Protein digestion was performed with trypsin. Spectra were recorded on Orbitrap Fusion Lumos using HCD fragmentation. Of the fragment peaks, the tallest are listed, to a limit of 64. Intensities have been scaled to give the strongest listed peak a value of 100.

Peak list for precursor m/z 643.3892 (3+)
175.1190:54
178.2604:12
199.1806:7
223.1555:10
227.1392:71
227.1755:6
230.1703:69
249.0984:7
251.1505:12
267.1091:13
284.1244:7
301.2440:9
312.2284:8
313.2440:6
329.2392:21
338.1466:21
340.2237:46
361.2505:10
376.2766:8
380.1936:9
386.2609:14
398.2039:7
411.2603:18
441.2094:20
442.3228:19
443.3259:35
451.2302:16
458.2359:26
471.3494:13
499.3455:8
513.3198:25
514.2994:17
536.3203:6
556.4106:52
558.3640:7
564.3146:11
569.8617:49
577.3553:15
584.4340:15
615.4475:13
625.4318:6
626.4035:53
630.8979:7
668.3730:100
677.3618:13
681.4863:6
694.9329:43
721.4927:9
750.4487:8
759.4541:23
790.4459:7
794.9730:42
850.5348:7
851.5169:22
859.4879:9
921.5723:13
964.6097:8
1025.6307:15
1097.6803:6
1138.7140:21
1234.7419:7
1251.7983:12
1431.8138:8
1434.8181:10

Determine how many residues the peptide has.
15 amino acid residues.

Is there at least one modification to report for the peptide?
Yes, report acetylation on the N-terminus and a TMT 6/10/11-plex tag on K9.

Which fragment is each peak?
* 175.1190 = y1 +R
* 458.2359 = y4 +PAD
* 668.3730 = y6 +PL
* 1025.6307 = y7 +K(+229.16)
* 513.3198 = y7++
* 1138.7140 = y8 +L
* 569.8617 = y8++
* 1251.7983 = y9 +L
* 626.4035 = y9++
* 694.9329 = y10++ +H
* 759.4541 = y11++ +E
* 794.9730 = y12++ +A
* 851.5169 = y13++ +L
* 227.1392 = b2 +(+42.01)-AL
* 340.2237 = b3 +L
* 411.2603 = b4 +A
* 677.3618 = b6 +EH
* 790.4459 = b7 +L
* 630.8979 = b9++ +LK(+229.16)
* 441.2094 = y4-NH3
* 750.4487 = y11-H2O++
* 312.2284 = a3
* 199.1806 = int. LL-CO
* 223.1555 = int. HL-CO
* 227.1755 = int. LL
* 249.0984 = int. EH-H2O
* 251.1505 = int. HL
* 267.1091 = int. EH
* 284.1244 = int. PAD
* 338.1466 = int. AEH
* 380.1936 = int. EHL
* 451.2302 = int. LAEH
* 471.3494 = int. LK(+229.16)
* 584.4340 = int. LLK(+229.16)
* 681.4863 = int. LLK(+229.16)P
* 721.4927 = int. HLLK(+229.16)
* 230.1703 = whole tag

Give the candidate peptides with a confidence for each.
(+42.01)-ALLAEHLLK(+229.16)PLPADR
Assignment confidence: firm

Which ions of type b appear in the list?
b2, b3, b4, b6, b7 and b9.

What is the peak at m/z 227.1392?
The annotation at m/z 227.1392 is b2, which stands for the first 2 residues (AL), charge 1+.

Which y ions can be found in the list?
y1, y4, y6, y7, y8, y9, y10, y11, y12 and y13.